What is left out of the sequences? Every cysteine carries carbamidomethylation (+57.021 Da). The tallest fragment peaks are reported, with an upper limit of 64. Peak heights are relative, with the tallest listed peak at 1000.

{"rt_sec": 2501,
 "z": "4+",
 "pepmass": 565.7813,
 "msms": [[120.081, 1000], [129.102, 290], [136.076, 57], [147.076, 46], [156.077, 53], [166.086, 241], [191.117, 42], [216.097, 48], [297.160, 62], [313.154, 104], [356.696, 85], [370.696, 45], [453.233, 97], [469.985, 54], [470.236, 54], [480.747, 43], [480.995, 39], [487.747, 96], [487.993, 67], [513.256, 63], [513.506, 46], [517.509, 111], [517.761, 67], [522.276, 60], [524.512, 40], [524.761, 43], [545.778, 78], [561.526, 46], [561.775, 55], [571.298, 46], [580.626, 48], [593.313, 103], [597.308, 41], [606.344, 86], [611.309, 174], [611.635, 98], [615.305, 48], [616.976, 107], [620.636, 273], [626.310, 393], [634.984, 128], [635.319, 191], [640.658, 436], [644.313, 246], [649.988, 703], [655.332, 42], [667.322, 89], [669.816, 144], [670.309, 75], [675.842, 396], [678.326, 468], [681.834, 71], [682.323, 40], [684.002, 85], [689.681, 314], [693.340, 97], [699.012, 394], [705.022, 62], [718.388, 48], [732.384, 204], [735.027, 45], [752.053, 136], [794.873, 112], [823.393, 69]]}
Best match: KRLGCGPEGERDVREHAFF (90%)
Modified residues: only the fixed ones | Chemical formula: C97H150N32O29S | Backbone bonds with an ion: 8 of 18 | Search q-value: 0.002 | Protein match: Protein kinase C alpha type (PRKCA, P17252) | Species: Homo sapiens | Cleavage: one end was not made by the enzyme
Identified fragments: 166.086 (y1 +F); 313.154 (y2 +F); 453.233 (y7(2+)); 681.834 (y11(2+)); 794.873 (y13(2+) +PE); 823.393 (y14(2+) +G); 678.326 (b12(2+)); 580.626 (b15(3+) +VRE); 626.310 (b16(3+) +H); 649.988 (b17(3+) +A); 699.012 (b18(3+) +F); 644.313 (y10-18(2+)); 655.332 (b6-17); 669.816 (b12-17(2+)); 561.526 (precursor-17(4+)); 522.276 (int(VREH)); 120.081 (immonium F); 561.775 (precursor-17(4+) iso1)

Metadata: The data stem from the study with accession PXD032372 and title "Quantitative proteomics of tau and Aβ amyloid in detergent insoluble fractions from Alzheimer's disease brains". Taxon: Homo sapiens. The sample: material: frontal cortex; clinical group: Alzheimer's disease. The proteins underwent Lys-N digestion. The instrument was Orbitrap Eclipse, and the fragmentation method was HCD.